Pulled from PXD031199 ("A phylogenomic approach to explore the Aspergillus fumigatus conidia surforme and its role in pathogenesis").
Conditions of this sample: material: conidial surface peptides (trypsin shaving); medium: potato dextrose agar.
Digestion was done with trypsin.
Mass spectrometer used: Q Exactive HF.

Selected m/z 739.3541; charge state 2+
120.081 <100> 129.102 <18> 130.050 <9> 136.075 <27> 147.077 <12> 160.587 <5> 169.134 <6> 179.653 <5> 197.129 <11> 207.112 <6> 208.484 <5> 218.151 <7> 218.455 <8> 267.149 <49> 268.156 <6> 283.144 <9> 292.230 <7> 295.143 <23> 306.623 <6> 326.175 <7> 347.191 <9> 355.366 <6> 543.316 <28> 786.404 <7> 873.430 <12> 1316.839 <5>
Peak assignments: 218.151 = y2 +AK; 347.191 = y3 +E; 543.316 = y5 +PV; 786.404 = y7 +NE; 873.430 = y8 +S; 295.143 = b2 +FF; 129.102 = y1-H2O; 267.149 = a2; 169.134 = int(PV-CO); 197.129 = int(PV); 120.081 = F immonium; 136.075 = Y immonium
Best candidate: FFYFSNEPVEAK
Match confidence: almost certain, 99%
Calculated mass: 1476.6925 Da | Mass error: +0.8 ppm | Explained intensity: 75% | Backbone bonds with an ion: 6 of 11 | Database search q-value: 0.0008 | Protein match: Conserved lysine-rich protein, putative (NFIA_103820, A1CW92) | Order taken from the database: Y3-F4, N6-E7, P8-V9, A11-K12